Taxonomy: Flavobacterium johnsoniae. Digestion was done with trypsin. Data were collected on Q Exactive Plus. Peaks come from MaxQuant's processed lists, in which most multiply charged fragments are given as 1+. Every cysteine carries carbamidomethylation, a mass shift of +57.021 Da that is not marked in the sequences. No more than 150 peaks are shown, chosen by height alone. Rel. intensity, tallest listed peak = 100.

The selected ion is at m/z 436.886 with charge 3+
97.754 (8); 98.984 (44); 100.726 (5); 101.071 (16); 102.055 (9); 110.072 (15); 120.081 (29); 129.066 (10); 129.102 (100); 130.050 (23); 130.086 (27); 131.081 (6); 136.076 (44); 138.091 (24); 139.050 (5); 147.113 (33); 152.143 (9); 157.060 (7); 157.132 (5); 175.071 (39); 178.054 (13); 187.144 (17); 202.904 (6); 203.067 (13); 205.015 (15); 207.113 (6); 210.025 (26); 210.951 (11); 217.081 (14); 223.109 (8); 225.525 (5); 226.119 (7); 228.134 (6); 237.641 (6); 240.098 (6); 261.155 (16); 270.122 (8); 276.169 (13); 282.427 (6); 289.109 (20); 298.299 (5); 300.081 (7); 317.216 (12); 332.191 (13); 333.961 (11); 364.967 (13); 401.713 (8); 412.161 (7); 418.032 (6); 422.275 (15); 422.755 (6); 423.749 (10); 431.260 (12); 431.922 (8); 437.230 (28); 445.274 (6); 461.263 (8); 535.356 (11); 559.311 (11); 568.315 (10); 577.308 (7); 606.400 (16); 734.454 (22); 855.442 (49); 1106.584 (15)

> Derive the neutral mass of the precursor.
The value is 1307.636 Da, the product of (m/z − 1.00728) and 3.

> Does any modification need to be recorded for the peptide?
No modifications to list.

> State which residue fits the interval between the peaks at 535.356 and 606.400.
It works out to 71.044, which fits alanine (A) (residue mass 71.037).

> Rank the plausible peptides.
DSDEQGAAIFKK, 0.99

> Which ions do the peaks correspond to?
{"129.10": "y1-H2O", "175.07": "a2", "147.11": "y1", "120.08": "immonium F", "130.09": "y1-NH3", "734.45": "y7", "606.40": "y5", "101.07": "immonium Q", "422.28": "y3", "1106.58": "y10", "203.07": "b2", "535.36": "y4", "102.06": "immonium E", "300.08": "b3-H2O"}

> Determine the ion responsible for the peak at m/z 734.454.
The signal at m/z 734.454 corresponds to y7, namely the last 7 residues (GAAIFKK), charge 1+.

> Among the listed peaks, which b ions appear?
b2.

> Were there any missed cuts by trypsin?
1 left uncut: after K11.

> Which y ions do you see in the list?
y1, y3, y4, y5, y7 and y10.